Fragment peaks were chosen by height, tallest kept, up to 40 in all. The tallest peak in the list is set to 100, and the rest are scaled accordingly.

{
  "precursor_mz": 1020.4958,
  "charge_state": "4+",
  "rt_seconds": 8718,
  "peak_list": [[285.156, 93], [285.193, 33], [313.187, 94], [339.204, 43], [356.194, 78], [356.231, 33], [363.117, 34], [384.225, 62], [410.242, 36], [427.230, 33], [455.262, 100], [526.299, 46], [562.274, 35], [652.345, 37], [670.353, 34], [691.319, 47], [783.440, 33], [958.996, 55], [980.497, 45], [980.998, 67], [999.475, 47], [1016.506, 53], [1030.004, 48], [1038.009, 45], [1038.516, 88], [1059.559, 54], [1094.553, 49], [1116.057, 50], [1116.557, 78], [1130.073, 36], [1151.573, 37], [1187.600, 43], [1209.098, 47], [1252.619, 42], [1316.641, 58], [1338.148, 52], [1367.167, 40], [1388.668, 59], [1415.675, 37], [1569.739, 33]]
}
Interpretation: AAVAAAASGISVC(cam)M(ox)ATGNSNAGVN(deam)GWYLSQLLHKEYHSR (90%)
Modified residues: carbamidomethylation on C13, oxidation on M14 and deamidation on N24 | Molecular formula: C175H272N52O57S2 | Precursor error: +2.8 ppm | Backbone bonds with an ion: 12 of 38 | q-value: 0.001 | Source protein: Methyl-coenzyme M reductase subunit alpha (HNP90_000389, A0A7J9PJ28) | Protein positions: 405-443 | Residues the ladder does not order: A1-A4, S8-G9, S11-N20, G22-V23, G25-K34, Y36-R39
Fragment annotation:
285.156  int. AAAA
285.193  a4
313.187  b4
356.231  a5
384.225  b5
455.262  b6
526.299  b7
562.274  y4
652.345  b9-H2O
670.353  b9
691.319  y5
783.440  b10
958.996  y15^2
1016.506  y16^2
1094.553  y18^2
1130.073  y19^2

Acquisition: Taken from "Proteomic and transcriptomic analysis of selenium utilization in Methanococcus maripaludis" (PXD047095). Sample: Methanococcus maripaludis. Recorded for this sample: strain: JJ (DSM 2067); genome: CP026606; material: cells; medium: McSe medium. The protease used was trypsin. The instrument in this experiment was Q Exactive; ions were fragmented by HCD.